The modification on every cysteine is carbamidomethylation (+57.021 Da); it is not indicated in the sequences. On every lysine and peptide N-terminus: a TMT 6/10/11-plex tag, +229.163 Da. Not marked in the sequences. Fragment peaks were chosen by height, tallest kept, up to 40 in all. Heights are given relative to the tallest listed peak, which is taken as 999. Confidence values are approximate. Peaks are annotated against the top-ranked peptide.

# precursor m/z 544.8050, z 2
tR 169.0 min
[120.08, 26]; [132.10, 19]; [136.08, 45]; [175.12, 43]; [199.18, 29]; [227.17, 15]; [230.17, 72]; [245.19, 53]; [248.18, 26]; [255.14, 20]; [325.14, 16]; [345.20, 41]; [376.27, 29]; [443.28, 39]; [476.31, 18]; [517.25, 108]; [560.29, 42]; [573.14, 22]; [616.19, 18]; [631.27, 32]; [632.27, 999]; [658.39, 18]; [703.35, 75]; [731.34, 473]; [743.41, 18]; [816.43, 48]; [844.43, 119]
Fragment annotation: 132.10 is y1, 245.19 is y2, 345.20 is b1, 517.25 is b3, 632.27 is b4, 731.34 is b5, 844.43 is b6, 227.17 is y2-H2O, 703.35 is a5, 816.43 is a6, 230.17 is cleaved tag
First choice: DGDDVIII
Reliability: confident
Modifications: only the fixed ones | Chemical formula: C45[13C]4H82N9[15N]O17 | Calculated monoisotopic mass: 1087.5964 Da | Share of listed intensity explained: 82% | Backbone bonds with an ion: 6 of 7 | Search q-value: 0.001 | Protein: Protein disulfide-isomerase A4 (PDIA4, P13667) | Location: 302-309 | Species: Homo sapiens | Neutral mass: 1087.595 Da | Cleavage: one end was not made by the enzyme | Order not shown by the fragments: G2-D3

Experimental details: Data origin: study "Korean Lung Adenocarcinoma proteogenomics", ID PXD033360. The sample analysed here came from Homo sapiens. Sample conditions: material: lung tissue; clinical group: never-smoker lung adenocarcinoma without EGFR or ALK alteration; extract: tryptic peptides, high-pH reversed-phase fraction, global proteome; fraction: 4. Proteins were proteolysed with trypsin. Instrument: Q Exactive; fragmentation: HCD.